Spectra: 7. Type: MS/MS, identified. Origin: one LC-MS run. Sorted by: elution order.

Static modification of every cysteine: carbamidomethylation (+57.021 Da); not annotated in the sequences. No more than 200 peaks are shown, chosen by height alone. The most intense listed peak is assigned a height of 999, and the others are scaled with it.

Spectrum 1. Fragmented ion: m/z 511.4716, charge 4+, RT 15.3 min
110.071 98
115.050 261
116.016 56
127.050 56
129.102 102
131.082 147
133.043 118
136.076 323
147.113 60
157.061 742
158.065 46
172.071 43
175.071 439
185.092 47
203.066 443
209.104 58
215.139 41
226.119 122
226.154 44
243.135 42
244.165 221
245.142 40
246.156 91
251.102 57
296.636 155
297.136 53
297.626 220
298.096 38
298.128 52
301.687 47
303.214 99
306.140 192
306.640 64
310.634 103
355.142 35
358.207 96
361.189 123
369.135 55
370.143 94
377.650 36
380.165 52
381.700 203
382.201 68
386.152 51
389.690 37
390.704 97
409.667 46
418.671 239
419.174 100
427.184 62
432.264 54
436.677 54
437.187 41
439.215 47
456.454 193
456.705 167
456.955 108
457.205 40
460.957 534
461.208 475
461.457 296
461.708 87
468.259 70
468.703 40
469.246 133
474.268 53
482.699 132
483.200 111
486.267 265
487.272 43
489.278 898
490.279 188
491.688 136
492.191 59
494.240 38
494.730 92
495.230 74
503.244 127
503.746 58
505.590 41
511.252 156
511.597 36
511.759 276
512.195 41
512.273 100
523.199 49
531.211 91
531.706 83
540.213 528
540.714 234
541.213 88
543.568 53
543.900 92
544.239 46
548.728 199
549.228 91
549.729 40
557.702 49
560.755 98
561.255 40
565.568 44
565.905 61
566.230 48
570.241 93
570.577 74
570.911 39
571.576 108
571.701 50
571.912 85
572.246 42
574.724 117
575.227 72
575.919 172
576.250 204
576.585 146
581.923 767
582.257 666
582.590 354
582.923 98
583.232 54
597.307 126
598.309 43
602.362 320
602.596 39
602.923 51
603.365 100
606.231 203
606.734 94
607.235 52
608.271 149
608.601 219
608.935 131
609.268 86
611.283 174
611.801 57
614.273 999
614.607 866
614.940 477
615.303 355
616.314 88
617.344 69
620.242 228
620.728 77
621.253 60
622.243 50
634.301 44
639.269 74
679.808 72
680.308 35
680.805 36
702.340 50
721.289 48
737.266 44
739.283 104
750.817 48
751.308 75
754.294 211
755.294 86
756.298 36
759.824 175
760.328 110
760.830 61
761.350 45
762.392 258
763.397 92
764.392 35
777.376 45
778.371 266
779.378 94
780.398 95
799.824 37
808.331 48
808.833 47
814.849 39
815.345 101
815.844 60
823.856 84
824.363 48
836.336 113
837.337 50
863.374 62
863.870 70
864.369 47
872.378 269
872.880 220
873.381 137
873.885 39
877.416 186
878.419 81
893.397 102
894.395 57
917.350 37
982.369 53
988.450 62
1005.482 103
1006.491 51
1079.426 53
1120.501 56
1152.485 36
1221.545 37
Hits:
#1 SDPPQCHTDQDCLGERK (prob. 99%)
Mass error: -0.4 ppm
What each peak is: y1 147.11; y2 303.21; y4 489.28; y4++ 245.14; y5 602.36; y5++ 301.69; y6 762.39; y6++ 381.70; y7 877.42; y7++ 439.22; y8 1005.48; y8++ 503.24; y9 1120.50; y9++ 560.76; y10 1221.55; y10++ 611.28; y11++ 679.81; y12++ 759.82; y13++ 823.86; y14++ 872.38; y14+++ 581.92; y15+++ 614.27; y15++++ 460.96; b2 203.07; y1-H2O 129.10; y8-NH3 988.45; y8-H2O++ 494.24; y8-NH3++ 494.73; y12-H2O++ 750.82; y12-NH3++ 751.31; y13-H2O++ 814.85; y13-NH3++ 815.35; y14-H2O++ 863.37; b10-H2O++ 574.72; a2 175.07; int(PQC) 386.15; int(PPQC) 483.20; int(PQCHTD) 739.28; imm. H 110.07; imm. C(cam) 133.04; y6++ isotope 382.20; y15++++ isotope 461.21; y15++++ 2nd isotope 461.46; y15++++ 3rd isotope 461.71; y4 isotope 490.28; y8-NH3++ isotope 495.23; y8++ isotope 503.75; y9++ isotope 561.26; b10-H2O++ isotope 575.23; y14+++ isotope 582.26; y14+++ 2nd isotope 582.59; y14+++ 3rd isotope 582.92; y5 isotope 603.37; y15+++ isotope 614.61; y15+++ 2nd isotope 614.94; y11++ isotope 680.31; y11++ 2nd isotope 680.81; y12++ isotope 760.33; y12++ 2nd isotope 760.83; y6 isotope 763.40; y13-NH3++ isotope 815.84; y13++ isotope 824.36; y14-H2O++ isotope 863.87; y14-H2O++ 2nd isotope 864.37; y14++ isotope 872.88; y14++ 2nd isotope 873.38; y14++ 3rd isotope 873.89; y7 isotope 878.42; y8 isotope 1006.49

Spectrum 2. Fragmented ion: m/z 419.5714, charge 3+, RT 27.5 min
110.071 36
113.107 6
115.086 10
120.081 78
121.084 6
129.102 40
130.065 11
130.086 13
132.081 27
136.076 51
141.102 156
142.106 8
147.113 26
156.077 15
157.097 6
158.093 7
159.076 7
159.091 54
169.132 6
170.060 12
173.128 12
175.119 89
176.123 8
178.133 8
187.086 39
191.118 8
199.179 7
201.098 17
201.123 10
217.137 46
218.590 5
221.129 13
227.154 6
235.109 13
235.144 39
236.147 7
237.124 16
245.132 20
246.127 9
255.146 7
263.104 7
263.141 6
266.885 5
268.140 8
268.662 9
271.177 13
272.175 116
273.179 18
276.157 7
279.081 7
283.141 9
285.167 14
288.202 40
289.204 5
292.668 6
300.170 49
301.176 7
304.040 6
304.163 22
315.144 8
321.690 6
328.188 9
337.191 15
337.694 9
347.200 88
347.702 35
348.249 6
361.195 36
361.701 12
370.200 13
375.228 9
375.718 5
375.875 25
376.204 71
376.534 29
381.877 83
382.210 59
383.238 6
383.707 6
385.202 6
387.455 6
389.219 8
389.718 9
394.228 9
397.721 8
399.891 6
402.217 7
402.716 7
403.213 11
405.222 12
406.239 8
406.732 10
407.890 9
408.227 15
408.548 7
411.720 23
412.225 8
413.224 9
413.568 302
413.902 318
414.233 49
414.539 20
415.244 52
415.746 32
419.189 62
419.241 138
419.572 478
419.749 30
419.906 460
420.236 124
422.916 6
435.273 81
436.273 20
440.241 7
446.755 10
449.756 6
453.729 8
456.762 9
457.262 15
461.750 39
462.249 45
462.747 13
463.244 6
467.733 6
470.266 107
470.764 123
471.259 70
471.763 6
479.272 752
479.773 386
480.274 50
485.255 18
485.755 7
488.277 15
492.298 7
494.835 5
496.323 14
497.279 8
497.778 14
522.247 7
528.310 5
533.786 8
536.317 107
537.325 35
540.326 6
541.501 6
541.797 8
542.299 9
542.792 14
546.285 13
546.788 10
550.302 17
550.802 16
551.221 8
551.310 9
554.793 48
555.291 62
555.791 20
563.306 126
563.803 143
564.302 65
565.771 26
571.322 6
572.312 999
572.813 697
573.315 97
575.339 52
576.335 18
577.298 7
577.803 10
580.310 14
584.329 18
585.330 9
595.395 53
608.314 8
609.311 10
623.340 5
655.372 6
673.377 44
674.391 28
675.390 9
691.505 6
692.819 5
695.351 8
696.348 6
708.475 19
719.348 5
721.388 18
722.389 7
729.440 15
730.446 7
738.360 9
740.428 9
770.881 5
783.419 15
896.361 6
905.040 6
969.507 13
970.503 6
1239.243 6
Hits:
#1 LWQRHTFLR (prob. 99%)
Mass error: -1.1 ppm
What each peak is: y1 175.12; y2 288.20; y3 435.27; y4 536.32; y4++ 268.66; y5 673.38; y5++ 337.19; y6++ 415.24; y7++ 479.27; y8++ 572.31; y8+++ 381.88; b2 300.17; b4 584.33; b4++ 292.67; b5 721.39; b5++ 361.20; b6++ 411.72; b7 969.51; b7++ 485.26; b8++ 541.80; y1-NH3 158.09; y2-NH3 271.18; y5-H2O 655.37; y5-H2O++ 328.19; y6-H2O++ 406.24; y6-NH3++ 406.73; y7-H2O++ 470.27; y8-H2O++ 563.31; y8-NH3++ 563.80; b6-H2O++ 402.72; a2 272.18; precursor-H2O+++ 413.57; precursor+++ 419.57; int(QR) 285.17; int(WQ) 315.14; imm. H 110.07; imm. F 120.08; imm. W 159.09; imm. F isotope 121.08; y1 isotope 176.12; a2 isotope 273.18; y2 isotope 289.20; b2 isotope 301.18; y5++ isotope 337.69; y8+++ isotope 382.21; b6++ isotope 412.23; precursor-H2O+++ isotope 413.90; precursor-H2O+++ 2nd isotope 414.23; y6++ isotope 415.75; precursor+++ isotope 419.91; precursor+++ 2nd isotope 420.24; y3 isotope 436.27; y7-H2O++ isotope 470.76; y7++ isotope 479.77; y7++ 2nd isotope 480.27; b7++ isotope 485.76; y4 isotope 537.33; b8++ isotope 542.30; y8-NH3++ isotope 564.30; y8++ isotope 572.81; y8++ 2nd isotope 573.32; b4 isotope 585.33; b5 isotope 722.39; b7 isotope 970.50

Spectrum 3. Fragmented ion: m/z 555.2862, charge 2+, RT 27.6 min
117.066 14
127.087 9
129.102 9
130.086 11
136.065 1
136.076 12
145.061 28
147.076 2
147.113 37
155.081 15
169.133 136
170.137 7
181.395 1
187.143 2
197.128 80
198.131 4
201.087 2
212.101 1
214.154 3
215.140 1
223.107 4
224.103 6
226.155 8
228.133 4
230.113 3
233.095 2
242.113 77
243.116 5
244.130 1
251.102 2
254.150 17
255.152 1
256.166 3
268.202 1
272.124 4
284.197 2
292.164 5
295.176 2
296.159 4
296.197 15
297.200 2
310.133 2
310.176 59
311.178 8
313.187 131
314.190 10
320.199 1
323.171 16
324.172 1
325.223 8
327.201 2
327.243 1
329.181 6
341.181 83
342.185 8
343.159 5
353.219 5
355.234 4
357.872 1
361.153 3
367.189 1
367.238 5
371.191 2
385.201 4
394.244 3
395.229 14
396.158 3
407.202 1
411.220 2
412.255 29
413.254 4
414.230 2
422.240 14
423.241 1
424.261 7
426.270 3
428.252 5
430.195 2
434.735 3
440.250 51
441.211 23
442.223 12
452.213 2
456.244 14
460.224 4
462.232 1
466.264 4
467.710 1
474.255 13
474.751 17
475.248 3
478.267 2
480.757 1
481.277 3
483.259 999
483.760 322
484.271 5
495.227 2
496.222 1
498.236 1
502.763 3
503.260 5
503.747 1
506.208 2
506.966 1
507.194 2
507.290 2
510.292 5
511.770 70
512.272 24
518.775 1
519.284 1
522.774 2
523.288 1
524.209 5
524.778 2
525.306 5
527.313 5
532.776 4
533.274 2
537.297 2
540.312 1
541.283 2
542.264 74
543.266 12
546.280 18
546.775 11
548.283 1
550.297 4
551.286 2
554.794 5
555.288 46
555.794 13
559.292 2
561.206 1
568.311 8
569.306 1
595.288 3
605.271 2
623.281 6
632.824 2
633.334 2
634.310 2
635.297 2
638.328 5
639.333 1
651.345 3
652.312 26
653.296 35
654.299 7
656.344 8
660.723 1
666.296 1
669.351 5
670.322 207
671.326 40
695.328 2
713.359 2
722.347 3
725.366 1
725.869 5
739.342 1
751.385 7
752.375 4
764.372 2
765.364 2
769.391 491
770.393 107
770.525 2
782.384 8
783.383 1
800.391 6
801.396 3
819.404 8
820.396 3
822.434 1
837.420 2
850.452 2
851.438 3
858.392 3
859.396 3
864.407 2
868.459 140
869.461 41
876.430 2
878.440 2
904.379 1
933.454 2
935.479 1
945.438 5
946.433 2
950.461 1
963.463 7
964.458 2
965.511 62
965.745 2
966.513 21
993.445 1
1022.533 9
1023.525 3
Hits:
#1 SGPVVQTMYK (prob. 99%)
Mass error: -0.8 ppm
What each peak is: y1 147.11; y2 310.18; y3 441.21; y4 542.26; y5 670.32; y6 769.39; y6++ 385.20; y7 868.46; y7++ 434.74; y8 965.51; y8++ 483.26; y9 1022.53; y9++ 511.77; b2 145.06; b3 242.11; b4 341.18; b5 440.25; b6 568.31; b7 669.35; b8 800.39; b9 963.46; y1-H2O 129.10; y1-NH3 130.09; y2-H2O 292.16; y5-H2O 652.31; y5-NH3 653.30; y6-H2O 751.39; y7-H2O 850.45; y7-NH3 851.44; y8-H2O++ 474.26; y8-NH3++ 474.75; y9-H2O++ 502.76; y9-NH3++ 503.26; b3-H2O 224.10; b4-H2O 323.17; b5-H2O 422.24; b6-H2O 550.30; b6-NH3 551.29; b7-H2O 651.35; b8-H2O 782.38; a2 117.07; a4 313.19; a5 412.26; a6 540.31; precursor-H2O++ 546.28; precursor-NH3++ 546.78; precursor++ 555.29; int(GP-CO) 127.09; int(GP) 155.08; int(PV-CO) 169.13; int(PV) 197.13; int(QT-H2O) 212.10; int(VQ) 228.13; int(QT) 230.11; int(TM) 233.10; int(GPV) 254.15; int(PVV) 296.20; int(VVQ) 327.20; int(VQT) 329.18; int(GPVV) 353.22; int(QTM) 361.15; int(TMY) 396.16; int(VVQT) 428.25; int(VQTM) 460.22; int(PVVQT) 525.31; int(PVVQTM) 656.34; imm. Y 136.08; int(PV-CO) isotope 170.14; int(PV) isotope 198.13; b3 isotope 243.12; int(GPV) isotope 255.15; int(PVV) isotope 297.20; y2 isotope 311.18; a4 isotope 314.19; b4-H2O isotope 324.17; b4 isotope 342.19; a5 isotope 413.25; b5-H2O isotope 423.24; y8++ isotope 483.76; y9++ isotope 512.27; y4 isotope 543.27; precursor++ isotope 555.79; y5-NH3 isotope 654.30; y5 isotope 671.33; y6 isotope 770.39; b8-H2O isotope 783.38; b8 isotope 801.40; y7 isotope 869.46; b9 isotope 964.46; y8 isotope 966.51

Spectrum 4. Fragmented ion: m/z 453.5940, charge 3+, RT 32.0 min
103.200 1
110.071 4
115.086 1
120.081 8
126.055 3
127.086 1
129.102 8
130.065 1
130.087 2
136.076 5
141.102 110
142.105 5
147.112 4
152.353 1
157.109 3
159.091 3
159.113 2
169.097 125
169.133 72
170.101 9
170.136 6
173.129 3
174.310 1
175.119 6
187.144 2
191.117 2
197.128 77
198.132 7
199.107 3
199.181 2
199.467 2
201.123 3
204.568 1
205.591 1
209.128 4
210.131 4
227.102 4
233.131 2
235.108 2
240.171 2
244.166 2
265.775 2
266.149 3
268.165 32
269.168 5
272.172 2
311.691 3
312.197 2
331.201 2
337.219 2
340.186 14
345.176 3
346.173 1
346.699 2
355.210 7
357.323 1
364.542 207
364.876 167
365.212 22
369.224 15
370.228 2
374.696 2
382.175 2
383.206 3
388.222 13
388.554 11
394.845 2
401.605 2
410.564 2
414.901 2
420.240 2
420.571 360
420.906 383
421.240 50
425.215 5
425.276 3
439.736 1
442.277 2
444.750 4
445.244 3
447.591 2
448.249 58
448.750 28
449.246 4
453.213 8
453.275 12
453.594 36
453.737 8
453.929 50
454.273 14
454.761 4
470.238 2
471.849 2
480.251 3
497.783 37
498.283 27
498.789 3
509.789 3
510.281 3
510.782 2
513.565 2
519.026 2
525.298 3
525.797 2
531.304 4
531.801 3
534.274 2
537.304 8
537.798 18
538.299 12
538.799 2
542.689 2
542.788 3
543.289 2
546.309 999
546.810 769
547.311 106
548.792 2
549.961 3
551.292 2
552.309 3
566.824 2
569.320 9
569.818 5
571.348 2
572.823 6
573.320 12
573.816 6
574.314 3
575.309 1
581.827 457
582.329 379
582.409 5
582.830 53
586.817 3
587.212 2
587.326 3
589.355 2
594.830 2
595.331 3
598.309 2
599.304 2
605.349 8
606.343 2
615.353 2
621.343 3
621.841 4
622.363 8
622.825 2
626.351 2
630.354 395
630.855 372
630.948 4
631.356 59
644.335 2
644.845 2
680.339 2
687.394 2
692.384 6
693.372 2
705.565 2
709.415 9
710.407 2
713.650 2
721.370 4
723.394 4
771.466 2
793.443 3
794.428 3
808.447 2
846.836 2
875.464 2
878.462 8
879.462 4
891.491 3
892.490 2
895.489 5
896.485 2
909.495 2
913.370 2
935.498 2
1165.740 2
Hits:
#1 VPAPVWSPRPPR (prob. 99%)
Mass error: -1.3 ppm
What each peak is: y1 175.12; y2 272.17; y3 369.22; y5++ 311.69; y6 709.42; y6++ 355.21; y7 895.49; y7++ 448.25; y8++ 497.78; y9++ 546.31; y9+++ 364.54; y10++ 581.83; y10+++ 388.22; y11++ 630.35; y11+++ 420.57; b2 197.13; b3 268.17; y1-H2O 157.11; y5-NH3 605.35; y6-NH3 692.38; y6-NH3++ 346.70; y7-NH3 878.46; y7-NH3++ 439.74; y9-H2O++ 537.30; y9-NH3++ 537.80; y10-H2O++ 572.82; y10-NH3++ 573.32; y11-H2O++ 621.34; y11-NH3++ 621.84; a2 169.13; a3 240.17; precursor-H2O+++ 447.59; precursor+++ 453.59; int(PA-CO) 141.10; int(PA) 169.10; int(PAP) 266.15; int(PVW) 383.21; int(PVWS) 470.24; int(PVWSPR) 723.39; imm. W 159.09; int(PA-CO) isotope 142.11; int(PA) isotope 170.10; a2 isotope 170.14; b2 isotope 198.13; b3 isotope 269.17; y9+++ isotope 364.88; y9+++ 2nd isotope 365.21; y3 isotope 370.23; y10+++ isotope 388.55; y11+++ isotope 420.91; y11+++ 2nd isotope 421.24; y7++ isotope 448.75; precursor+++ isotope 453.93; y8++ isotope 498.28; y8++ 2nd isotope 498.79; y9-NH3++ isotope 538.30; y9-NH3++ 2nd isotope 538.80; y9++ isotope 546.81; y9++ 2nd isotope 547.31; y10-NH3++ isotope 573.82; y10-NH3++ 2nd isotope 574.31; y10++ isotope 582.33; y10++ 2nd isotope 582.83; y11++ isotope 630.86; y11++ 2nd isotope 631.36; y7-NH3 isotope 879.46; y7 isotope 896.49

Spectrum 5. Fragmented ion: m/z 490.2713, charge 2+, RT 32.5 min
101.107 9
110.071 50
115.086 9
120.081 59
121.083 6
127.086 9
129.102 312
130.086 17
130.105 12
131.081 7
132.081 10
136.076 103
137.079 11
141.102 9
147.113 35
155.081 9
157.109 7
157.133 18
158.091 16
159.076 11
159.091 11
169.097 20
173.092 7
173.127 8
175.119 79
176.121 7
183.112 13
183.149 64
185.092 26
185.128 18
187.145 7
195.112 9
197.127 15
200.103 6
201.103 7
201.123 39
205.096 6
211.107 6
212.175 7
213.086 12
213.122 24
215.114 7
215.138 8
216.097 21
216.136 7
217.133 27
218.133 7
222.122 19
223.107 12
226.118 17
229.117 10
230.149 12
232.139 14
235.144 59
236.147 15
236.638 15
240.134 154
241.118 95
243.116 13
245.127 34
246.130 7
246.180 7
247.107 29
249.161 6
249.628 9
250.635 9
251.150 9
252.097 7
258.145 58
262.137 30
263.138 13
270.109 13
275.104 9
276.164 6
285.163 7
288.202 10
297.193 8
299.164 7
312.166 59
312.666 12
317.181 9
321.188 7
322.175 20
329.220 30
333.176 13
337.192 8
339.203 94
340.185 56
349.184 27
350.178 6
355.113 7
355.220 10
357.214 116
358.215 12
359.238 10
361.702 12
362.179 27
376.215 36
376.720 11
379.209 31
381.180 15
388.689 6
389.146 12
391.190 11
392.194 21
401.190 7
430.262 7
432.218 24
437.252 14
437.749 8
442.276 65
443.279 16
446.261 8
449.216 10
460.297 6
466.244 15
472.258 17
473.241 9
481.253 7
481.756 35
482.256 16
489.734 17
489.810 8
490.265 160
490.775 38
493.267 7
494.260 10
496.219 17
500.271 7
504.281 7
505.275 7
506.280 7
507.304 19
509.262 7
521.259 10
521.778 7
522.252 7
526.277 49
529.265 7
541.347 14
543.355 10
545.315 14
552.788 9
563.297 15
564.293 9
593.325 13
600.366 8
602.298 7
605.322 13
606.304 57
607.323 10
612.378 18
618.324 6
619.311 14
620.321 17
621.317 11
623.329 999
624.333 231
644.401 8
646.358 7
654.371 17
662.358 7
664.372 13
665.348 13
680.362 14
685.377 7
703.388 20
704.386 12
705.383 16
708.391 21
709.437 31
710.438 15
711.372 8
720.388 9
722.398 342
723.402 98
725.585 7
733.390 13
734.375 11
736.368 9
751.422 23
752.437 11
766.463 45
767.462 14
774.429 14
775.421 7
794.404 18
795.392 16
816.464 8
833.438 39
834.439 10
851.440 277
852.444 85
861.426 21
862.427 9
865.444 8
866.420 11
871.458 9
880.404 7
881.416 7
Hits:
#1 KEVPFFGR (prob. 99%)
Mass error: -0.7 ppm
What each peak is: y1 175.12; y2 232.14; y3 379.21; y4 526.28; y5 623.33; y5++ 312.17; y6 722.40; y6++ 361.70; y7 851.44; b2 258.15; b3 357.21; y1-H2O 157.11; y1-NH3 158.09; y2-NH3 215.11; y3-NH3 362.18; y5-NH3 606.30; y7-H2O 833.44; b2-H2O 240.13; b2-NH3 241.12; b3-H2O 339.20; b3-NH3 340.19; a1 101.11; a2 230.15; a3 329.22; precursor-NH3++ 481.76; int(VP) 197.13; int(EV-CO) 201.12; int(FG) 205.10; int(EV-H2O) 211.11; int(PF-CO) 217.13; int(EV) 229.12; int(PF) 245.13; int(PFF) 392.19; int(PFFG) 449.22; int(EVPF) 473.24; imm. F 120.08; imm. F isotope 121.08; y1 isotope 176.12; int(PF) isotope 246.13; y5++ isotope 312.67; b3 isotope 358.22; precursor-NH3++ isotope 482.26; y5 isotope 624.33; y6 isotope 723.40; y7-H2O isotope 834.44; y7 isotope 852.44

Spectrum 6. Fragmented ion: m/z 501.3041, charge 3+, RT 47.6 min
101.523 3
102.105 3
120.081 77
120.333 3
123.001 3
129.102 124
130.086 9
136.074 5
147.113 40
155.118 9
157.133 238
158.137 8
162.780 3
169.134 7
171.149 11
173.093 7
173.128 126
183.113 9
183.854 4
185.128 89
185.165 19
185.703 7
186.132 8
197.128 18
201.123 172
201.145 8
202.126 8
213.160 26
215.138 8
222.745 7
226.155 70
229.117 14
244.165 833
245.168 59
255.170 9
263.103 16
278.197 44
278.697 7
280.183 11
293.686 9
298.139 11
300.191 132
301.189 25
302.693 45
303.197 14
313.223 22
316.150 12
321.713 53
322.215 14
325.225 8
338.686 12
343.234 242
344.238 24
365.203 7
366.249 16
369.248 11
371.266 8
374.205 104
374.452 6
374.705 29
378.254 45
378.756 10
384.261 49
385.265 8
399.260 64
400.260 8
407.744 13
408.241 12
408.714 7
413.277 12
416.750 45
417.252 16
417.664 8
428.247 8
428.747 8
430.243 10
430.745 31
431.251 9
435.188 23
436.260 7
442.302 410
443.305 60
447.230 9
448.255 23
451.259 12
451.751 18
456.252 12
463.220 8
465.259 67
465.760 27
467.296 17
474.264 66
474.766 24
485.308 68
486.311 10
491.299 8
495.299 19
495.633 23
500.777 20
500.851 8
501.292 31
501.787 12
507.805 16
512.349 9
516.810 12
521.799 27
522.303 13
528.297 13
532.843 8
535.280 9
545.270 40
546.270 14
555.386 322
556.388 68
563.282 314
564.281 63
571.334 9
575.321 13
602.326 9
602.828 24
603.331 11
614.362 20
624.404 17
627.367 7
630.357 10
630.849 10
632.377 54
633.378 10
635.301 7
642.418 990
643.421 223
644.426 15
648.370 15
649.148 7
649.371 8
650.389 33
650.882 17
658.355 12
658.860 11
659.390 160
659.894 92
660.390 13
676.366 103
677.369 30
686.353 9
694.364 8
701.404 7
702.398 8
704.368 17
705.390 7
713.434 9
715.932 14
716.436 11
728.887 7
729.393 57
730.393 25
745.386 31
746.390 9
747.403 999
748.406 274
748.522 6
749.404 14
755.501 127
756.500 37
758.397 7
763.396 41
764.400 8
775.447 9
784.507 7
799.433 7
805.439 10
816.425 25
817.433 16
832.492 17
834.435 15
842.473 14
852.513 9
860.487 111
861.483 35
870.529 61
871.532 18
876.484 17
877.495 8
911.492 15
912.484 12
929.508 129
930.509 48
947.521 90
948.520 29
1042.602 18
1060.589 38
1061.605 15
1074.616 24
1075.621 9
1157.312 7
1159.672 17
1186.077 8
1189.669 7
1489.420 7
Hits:
#1 AIKATFDISLVVPK (prob. 99%)
Mass error: -0.7 ppm
What each peak is: y1 147.11; y2 244.17; y3 343.23; y4 442.30; y5 555.39; y5++ 278.20; y6 642.42; y6++ 321.71; y7 755.50; y7++ 378.25; y8 870.53; y12++ 659.39; y13++ 715.93; b2 185.13; b3 313.22; b4 384.26; b5 485.31; b6 632.38; b7 747.40; b7++ 374.21; b8 860.49; b8++ 430.75; b9 947.52; b9++ 474.26; b11 1159.67; y1-H2O 129.10; y1-NH3 130.09; y2-H2O 226.16; y3-H2O 325.23; y6-H2O 624.40; y7-H2O++ 369.25; y8-H2O 852.51; y12-H2O++ 650.39; y12-NH3++ 650.88; b4-H2O 366.25; b5-H2O 467.30; b6-H2O 614.36; b7-H2O 729.39; b7-H2O++ 365.20; b8-H2O 842.47; b9-H2O 929.51; b9-H2O++ 465.26; b10-H2O 1042.60; b10-H2O++ 521.80; b11-H2O++ 571.33; a2 157.13; a8 832.49; precursor-H2O+++ 495.30; precursor-NH3+++ 495.63; int(VP-CO) 169.13; int(AT) 173.09; int(IS-CO) 173.13; int(IS-H2O) 183.11; int(LV-CO) 185.17; int(VP) 197.13; int(IS) 201.12; int(LV) 213.16; int(DI) 229.12; int(FD) 263.10; int(DIS-H2O) 298.14; int(SLV) 300.19; int(KAT) 301.19; int(DIS) 316.15; int(SLVV) 399.26; int(ISLV) 413.28; int(ATFD) 435.19; int(KATF) 448.26; int(FDIS) 463.22; imm. F 120.08; a2 isotope 158.14; b2 isotope 186.13; int(IS) isotope 202.13; y2 isotope 245.17; y5++ isotope 278.70; y6++ isotope 322.22; y3 isotope 344.24; b7++ isotope 374.71; y7++ isotope 378.76; b4 isotope 385.27; int(SLVV) isotope 400.26; y4 isotope 443.31; b9-H2O++ isotope 465.76; b9++ isotope 474.77; b5 isotope 486.31; b10-H2O++ isotope 522.30; y5 isotope 556.39; b6 isotope 633.38; y6 isotope 643.42; y6 2nd isotope 644.43; y12++ isotope 659.89; y12++ 2nd isotope 660.39; y13++ isotope 716.44; b7-H2O isotope 730.39; b7 isotope 748.41; b7 2nd isotope 749.40; y7 isotope 756.50; b8 isotope 861.48; y8 isotope 871.53; b9-H2O isotope 930.51; b9 isotope 948.52

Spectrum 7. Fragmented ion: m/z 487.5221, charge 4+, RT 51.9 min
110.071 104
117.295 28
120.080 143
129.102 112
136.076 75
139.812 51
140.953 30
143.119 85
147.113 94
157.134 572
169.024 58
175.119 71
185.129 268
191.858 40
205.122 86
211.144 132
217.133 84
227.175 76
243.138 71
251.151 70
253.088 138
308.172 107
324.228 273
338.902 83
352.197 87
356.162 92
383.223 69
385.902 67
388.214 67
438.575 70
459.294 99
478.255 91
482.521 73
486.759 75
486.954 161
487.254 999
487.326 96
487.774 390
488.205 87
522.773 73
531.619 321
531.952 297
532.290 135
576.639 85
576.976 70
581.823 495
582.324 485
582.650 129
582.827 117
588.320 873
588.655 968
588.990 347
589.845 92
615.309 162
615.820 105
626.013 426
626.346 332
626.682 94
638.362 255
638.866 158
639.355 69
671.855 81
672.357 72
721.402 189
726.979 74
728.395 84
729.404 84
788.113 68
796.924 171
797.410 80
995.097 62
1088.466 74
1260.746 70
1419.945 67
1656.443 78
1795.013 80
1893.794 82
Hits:
#1 ALGIHLLWGTMKGQFFK (prob. 90%)
Mass error: -0.4 ppm
What each peak is: y1 147.11; y10++ 615.31; y11++ 671.86; y12++ 728.40; y13++ 796.92; y13+++ 531.62; y15+++ 588.32; y16+++ 626.01; b2 185.13; y1-H2O 129.10; a2 157.13; int(LL) 227.18; int(IH) 251.15; int(GIH) 308.17; imm. H 110.07; imm. F 120.08; y13+++ isotope 531.95; y13+++ 2nd isotope 532.29; y15+++ isotope 588.66; y15+++ 2nd isotope 588.99; y16+++ isotope 626.35; y16+++ 2nd isotope 626.68; y11++ isotope 672.36

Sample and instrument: Recorded for this sample: run type: standard. The data were collected using HCD fragmentation. Material: synthetic peptides.